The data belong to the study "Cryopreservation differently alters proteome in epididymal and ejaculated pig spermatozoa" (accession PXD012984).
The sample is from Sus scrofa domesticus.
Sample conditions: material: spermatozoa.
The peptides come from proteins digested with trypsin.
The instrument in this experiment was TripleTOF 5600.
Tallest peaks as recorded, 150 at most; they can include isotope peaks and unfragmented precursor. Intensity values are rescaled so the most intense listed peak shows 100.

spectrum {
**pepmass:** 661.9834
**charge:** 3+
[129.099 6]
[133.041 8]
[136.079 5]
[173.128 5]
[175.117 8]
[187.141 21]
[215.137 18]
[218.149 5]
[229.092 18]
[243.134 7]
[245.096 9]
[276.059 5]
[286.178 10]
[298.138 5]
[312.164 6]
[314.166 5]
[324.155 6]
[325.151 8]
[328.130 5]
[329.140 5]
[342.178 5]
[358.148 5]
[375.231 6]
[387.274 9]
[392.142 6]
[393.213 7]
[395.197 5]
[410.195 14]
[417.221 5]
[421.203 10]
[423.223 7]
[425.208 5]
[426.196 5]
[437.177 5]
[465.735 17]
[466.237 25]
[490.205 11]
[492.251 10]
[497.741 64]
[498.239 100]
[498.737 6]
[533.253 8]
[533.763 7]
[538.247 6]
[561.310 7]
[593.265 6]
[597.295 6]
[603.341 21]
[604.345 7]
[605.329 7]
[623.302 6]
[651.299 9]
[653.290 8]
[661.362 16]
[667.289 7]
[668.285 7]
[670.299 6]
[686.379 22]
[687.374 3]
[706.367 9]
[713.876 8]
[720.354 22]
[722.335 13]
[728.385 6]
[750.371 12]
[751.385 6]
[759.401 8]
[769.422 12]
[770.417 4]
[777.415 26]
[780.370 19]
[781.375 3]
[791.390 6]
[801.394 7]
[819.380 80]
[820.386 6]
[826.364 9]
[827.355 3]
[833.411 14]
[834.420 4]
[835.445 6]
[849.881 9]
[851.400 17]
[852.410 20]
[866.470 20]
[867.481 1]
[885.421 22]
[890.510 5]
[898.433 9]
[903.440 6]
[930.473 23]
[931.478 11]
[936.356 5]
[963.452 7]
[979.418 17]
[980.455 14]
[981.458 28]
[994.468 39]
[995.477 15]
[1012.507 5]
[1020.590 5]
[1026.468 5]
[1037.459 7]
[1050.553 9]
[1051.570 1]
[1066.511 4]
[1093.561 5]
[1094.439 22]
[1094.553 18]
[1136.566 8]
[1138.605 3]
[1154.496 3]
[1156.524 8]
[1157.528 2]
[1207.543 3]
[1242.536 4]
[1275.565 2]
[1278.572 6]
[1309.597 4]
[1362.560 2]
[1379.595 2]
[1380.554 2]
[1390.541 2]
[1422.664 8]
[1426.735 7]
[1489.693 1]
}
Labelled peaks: y(2) = 218.149, y(5) = 651.299, y(6) = 722.335, y(7) = 819.380, y(7)++ = 410.195, y(8) = 979.418, y(8)++ = 490.205, y(9) = 1094.439, y(10) = 1207.543, y(11) = 1278.572, y(15)++ = 849.881, y(16)++ = 885.421, b(2) = 215.137, b(3) = 286.178, b(7) = 706.367, b(8) = 777.415, b(9) = 890.510, b(8)-H2O = 759.401, a(2) = 187.141, int. PEA = 298.138, int. PPE = 324.155, int. PPPEAL = 605.329, int. PPEALD = 623.302, imm(C(cam)) = 133.041, y(7) M+1 = 820.386
Interpretation: TLAPPPEALDC[Carbamidomethyl]PAC[Carbamidomethyl]C[Carbamidomethyl]LAK [0.99]
PTMs: carbamidomethylation on C11, carbamidomethylation on C14 and carbamidomethylation on C15; Calculated monoisotopic mass: 1982.9264 Da; Error: +1.0 ppm; Share of listed intensity explained: 26%; Bonds covered: 10 of 17; Precursor neutral mass: 1982.928 Da; Order taken from the database: T1-L2, P4-E7, C14-L16, A17-K18